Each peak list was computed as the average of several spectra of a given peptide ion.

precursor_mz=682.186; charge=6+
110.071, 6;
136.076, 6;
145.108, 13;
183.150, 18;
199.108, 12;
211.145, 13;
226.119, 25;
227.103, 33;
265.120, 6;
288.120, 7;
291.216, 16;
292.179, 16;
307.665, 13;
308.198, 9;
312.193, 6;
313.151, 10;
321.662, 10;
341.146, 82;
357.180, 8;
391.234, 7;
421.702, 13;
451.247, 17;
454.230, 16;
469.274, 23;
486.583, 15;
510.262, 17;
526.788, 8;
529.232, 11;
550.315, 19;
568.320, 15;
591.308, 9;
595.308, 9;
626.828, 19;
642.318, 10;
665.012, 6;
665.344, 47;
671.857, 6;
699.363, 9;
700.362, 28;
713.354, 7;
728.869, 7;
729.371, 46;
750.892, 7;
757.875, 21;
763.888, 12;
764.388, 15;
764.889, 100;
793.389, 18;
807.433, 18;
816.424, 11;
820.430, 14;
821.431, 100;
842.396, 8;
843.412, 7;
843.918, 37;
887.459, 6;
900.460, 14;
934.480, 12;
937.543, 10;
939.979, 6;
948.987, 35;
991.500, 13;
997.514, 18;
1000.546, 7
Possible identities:
  [+144.1021]-SHC[+57.0215]IAEVEK[+144.1021]DAIPENLPPLTADFAEDK[+144.1021]DVC[+57.0215]K[+144.1021] [99%]
Chemical formula: C167[13C]12H287N43[15N]4O57S2
Residues whose order the peaks leave open: S1-C3, V7-K9, P13-E14
Interpreted peaks: imm. H = 110.071, intact tag = 145.108, IP-CO internal = 183.150, PE-CO internal = 199.108, IP internal = 211.145, PE internal = 227.103, b3^2+ = 265.120, TAD internal = 288.120, y1 = 291.216, LPP internal = 308.198, PLT internal = 312.193, b4^2+ = 321.662, PEN internal = 341.146, b5^2+ = 357.180, b6^2+ = 421.702, y2 = 451.247, IPEN internal = 454.230, y5^2+ = 469.274, b10^3+ = 486.583, b11^3+ = 510.262, y6^2+ = 526.788, b3 = 529.232, y3 = 550.315, y7^2+ = 591.308, PPLTAD internal = 595.308, y8^2+ = 626.828, b4 = 642.318, y4 = 665.344, b9^2+ = 671.857, y9^2+ = 700.362, b5 = 713.354, b10^2+ = 729.371, y10^2+ = 757.875, b11^2+ = 764.889, y11^2+ = 793.389, y19^3+ = 816.424, b12^2+ = 821.431, b6 = 842.396, b6 isotope = 843.412, y12^2+ = 843.918, y13^2+ = 900.460, b14^2+ = 934.480, y5 = 937.543, y14-H2O^2+ = 939.979, y14^2+ = 948.987, b15^2+ = 991.500, y15^2+ = 997.514

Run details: The biological source of the sample is Plasmodium falciparum. Precursor fragmentation: HCD.